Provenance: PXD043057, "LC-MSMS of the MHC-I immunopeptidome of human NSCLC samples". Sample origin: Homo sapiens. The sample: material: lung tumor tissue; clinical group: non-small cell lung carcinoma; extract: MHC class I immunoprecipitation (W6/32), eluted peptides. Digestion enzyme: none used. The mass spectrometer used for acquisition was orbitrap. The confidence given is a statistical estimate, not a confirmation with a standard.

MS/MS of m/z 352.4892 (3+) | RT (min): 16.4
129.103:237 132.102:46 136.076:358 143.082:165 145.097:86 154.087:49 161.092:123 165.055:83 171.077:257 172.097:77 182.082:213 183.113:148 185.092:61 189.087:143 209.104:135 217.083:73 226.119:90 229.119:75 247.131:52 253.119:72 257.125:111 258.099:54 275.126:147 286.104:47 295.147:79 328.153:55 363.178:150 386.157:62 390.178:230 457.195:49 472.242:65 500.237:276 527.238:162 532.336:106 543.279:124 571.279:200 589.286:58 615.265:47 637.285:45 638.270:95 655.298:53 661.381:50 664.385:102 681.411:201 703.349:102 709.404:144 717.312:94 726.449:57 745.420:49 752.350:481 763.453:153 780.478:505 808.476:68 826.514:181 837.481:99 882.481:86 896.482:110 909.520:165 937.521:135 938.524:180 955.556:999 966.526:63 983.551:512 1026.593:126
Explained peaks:
752.350 y6
136.076 Y immonium
500.237 PQHH internal
171.077 b2-H2O
390.178 y3
182.082 y1
571.279 PQHHA internal
527.238 y4
363.178 PQH internal
189.087 b2
161.092 a2
638.270 y5-NH3
253.119 y2
328.153 y5^2
655.298 y5
286.104 b3-H2O
Proposed sequence: STDPQHHAY
Probability correct: 0.99
Modifications: none; Molecular formula: C45H62N14O16; Calculated mass: 1054.4468 Da; Error: -1.0 ppm; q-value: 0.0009; Source protein: Chondroitin sulfate proteoglycan 4 (CSPG4, Q6UVK1); Species: Homo sapiens; Neutral mass: 1054.446 Da; Order not shown by the fragments: S1-T2